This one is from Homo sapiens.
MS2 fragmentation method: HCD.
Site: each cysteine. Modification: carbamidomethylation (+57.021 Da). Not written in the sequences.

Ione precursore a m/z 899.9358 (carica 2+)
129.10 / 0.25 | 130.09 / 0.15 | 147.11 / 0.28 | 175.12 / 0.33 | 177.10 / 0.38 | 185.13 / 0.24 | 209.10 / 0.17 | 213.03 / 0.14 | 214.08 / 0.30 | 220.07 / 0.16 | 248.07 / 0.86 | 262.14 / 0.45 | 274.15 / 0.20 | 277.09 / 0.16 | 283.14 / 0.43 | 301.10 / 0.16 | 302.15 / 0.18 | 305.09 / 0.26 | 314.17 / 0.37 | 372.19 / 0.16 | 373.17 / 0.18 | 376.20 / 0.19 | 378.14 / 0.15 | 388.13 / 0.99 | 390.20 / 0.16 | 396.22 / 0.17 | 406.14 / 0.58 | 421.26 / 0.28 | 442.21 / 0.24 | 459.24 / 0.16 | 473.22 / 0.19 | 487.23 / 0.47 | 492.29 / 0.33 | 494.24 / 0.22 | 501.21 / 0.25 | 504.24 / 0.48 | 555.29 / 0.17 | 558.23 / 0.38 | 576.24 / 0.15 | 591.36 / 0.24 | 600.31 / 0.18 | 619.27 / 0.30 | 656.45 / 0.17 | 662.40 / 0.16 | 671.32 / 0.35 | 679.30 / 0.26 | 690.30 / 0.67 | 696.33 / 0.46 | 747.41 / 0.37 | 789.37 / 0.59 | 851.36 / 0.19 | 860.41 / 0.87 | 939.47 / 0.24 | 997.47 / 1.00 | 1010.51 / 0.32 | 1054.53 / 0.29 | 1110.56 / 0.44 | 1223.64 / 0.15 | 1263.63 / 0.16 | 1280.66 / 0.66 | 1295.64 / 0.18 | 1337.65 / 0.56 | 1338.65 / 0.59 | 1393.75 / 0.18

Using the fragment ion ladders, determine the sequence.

The precursor appears at m/z 899.9358 with charge 2+; its neutral mass is 1797.857 Da.

y ladder (C-terminus first), start = water + proton (19.018):
y1 147.11: +128.09 = K
y2 262.14: +115.03 = D
y3 390.20: +128.06 = Q
y4 504.24: +114.04 = N
y5 619.27: +115.03 = maybe D
y6 690.30: +71.03 = A
y7 789.37: +99.07 = V
y8 860.41: +71.04 = A
y9 997.47: +137.06 = H
y10 1110.56: +113.09 = L/I
y11 1223.64: +113.08 = L/I
y12 1280.66: +57.02 = G
y13 1393.75: +113.09 = L/I
From the last y ion to the whole peptide (MH+): 405.11 = a gap of unknown composition

b series, reading in from the N-terminus, initial value a proton (1.007):
b2 248.07: +247.06 = tentatively C(+57.02) + S, order unknown
b3 305.09: +57.02 = G
b4 406.14: +101.05 = T
b6 576.24: +170.10 = tentatively A + V, or G + L/I, order unknown
b(n) 939.47: +363.23 = a gap of unknown composition
b(n) 1010.51: +71.04 = A
b(n) 1295.64: +285.13 = tentatively E + R, or V + W, order unknown

Combined: [247.06 Da]GTLGLLHAVA[115.03 Da]NQDK. These steps give only the mass of each gap. Any L could be I.

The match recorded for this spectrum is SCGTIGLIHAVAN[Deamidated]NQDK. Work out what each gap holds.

Gap 247.06 -> SC[Carbamidomethyl] (247.063)
Gap 115.03 -> N[Deamidated] (115.027)
Peptide mass: 1797.868 Da (calculated).

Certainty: fairly confident
Assignments:
y1-H2O: 129.10
y1-NH3: 130.09
y1: 147.11
internal HA: 209.10
a2: 220.07
b2: 248.07
y2: 262.14
b3: 305.09
y3-H2O: 372.19
y3-NH3: 373.17
a4: 378.14
b4-H2O: 388.13
y3: 390.20
b4: 406.14
internal GLIH: 421.26
b5-H2O: 501.21
y4: 504.24
b11^2: 555.29
b6-H2O: 558.23
b6: 576.24
y5: 619.27
b7-H2O: 671.32
y6: 690.30
y7: 789.37
y8: 860.41
b9: 939.47
y9: 997.47
b10: 1010.51
y10: 1110.56
y11: 1223.64
y12-NH3: 1263.63
y12: 1280.66
b13: 1295.64
y13: 1393.75